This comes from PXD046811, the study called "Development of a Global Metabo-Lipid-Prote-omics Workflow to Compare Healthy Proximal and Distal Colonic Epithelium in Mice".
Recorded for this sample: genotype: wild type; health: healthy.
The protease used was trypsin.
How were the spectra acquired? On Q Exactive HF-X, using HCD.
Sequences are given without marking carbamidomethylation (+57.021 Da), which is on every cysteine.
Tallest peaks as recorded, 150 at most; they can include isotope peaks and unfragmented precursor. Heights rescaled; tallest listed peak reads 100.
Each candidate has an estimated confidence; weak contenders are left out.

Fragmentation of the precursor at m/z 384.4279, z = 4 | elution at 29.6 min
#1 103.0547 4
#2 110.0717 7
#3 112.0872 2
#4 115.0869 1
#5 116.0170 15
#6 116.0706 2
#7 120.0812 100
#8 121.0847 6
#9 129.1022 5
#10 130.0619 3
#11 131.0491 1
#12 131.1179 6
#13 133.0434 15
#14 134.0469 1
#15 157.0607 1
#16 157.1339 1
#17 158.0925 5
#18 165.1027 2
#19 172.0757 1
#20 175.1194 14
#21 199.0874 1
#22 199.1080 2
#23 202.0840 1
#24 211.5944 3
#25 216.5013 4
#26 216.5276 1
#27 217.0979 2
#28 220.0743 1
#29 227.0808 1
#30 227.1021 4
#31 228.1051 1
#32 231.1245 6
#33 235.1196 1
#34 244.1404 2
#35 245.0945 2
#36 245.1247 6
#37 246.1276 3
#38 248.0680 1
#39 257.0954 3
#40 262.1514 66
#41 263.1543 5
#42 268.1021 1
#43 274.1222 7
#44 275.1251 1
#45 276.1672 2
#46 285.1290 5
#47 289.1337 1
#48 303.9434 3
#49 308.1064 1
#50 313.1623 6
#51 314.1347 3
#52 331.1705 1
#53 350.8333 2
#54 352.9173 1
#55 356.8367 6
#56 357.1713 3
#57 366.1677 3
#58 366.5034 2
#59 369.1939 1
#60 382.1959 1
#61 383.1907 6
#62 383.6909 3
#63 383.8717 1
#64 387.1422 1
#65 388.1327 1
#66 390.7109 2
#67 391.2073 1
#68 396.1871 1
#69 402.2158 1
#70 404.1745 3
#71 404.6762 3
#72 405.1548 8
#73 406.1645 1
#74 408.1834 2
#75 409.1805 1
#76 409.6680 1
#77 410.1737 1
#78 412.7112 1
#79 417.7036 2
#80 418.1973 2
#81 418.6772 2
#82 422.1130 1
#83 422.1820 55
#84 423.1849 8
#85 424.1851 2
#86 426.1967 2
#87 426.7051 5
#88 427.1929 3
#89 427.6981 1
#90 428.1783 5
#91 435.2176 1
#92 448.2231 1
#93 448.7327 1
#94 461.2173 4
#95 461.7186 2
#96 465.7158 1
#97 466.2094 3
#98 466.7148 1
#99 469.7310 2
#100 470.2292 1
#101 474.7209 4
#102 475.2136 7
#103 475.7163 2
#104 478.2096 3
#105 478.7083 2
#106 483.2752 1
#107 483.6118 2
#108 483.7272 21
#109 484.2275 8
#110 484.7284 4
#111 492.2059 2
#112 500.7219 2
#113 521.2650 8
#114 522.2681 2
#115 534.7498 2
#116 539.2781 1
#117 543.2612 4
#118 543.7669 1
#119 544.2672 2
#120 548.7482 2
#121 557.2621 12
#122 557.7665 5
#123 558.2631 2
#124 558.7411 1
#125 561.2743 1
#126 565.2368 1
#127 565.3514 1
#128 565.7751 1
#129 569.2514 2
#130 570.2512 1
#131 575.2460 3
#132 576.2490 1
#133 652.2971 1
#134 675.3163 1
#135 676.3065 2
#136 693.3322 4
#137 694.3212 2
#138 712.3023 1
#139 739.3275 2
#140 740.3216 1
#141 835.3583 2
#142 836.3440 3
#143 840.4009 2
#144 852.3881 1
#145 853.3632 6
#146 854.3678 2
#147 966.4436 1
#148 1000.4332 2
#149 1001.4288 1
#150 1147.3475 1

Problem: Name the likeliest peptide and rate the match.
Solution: ICKHPESNFCSR, confident

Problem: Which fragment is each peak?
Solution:
imm. H: 110.07
imm. R-NH3: 112.09
imm. F: 120.08
imm. F iso1: 121.08
imm. C(cam): 133.04
imm. C(cam) iso1: 134.05
y1-NH3: 158.09
y1: 175.12
PE-CO internal: 199.11
SN internal: 202.08
y3^2: 211.59
CS-CO internal: 220.07
PE internal: 227.10
PE internal iso1: 228.11
HP internal: 235.12
y2-H2O: 244.14
y2-NH3: 245.12
CS internal: 248.07
y2: 262.15
y2 iso1: 263.15
b2: 274.12
b2 iso1: 275.13
y4^2: 285.13
CK internal: 289.13
FC internal: 308.11
PES internal: 314.13
b3: 402.22
y3-H2O: 404.17
y3-NH3: 405.15
b7-H2O^2: 417.70
y3: 422.18
y3 iso1: 423.18
y3 iso2: 424.19
b7^2: 426.71
PESN internal: 428.18
b8-H2O^2: 474.72
b8-NH3^2: 475.21
b8-NH3^2 iso1: 475.72
b8^2: 483.73
b8^2 iso1: 484.23
b8^2 iso2: 484.73
b4-H2O: 521.27
b4-H2O iso1: 522.27
b4: 539.28
b9-NH3^2: 548.75
b9^2: 557.26
b9^2 iso1: 557.77
b9^2 iso2: 558.26
y4: 569.25
y4 iso1: 570.25
PESNF internal: 575.25
PESNF internal iso1: 576.25
b8: 966.44

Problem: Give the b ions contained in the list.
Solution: b2, b3, b4, b7, b8 and b9.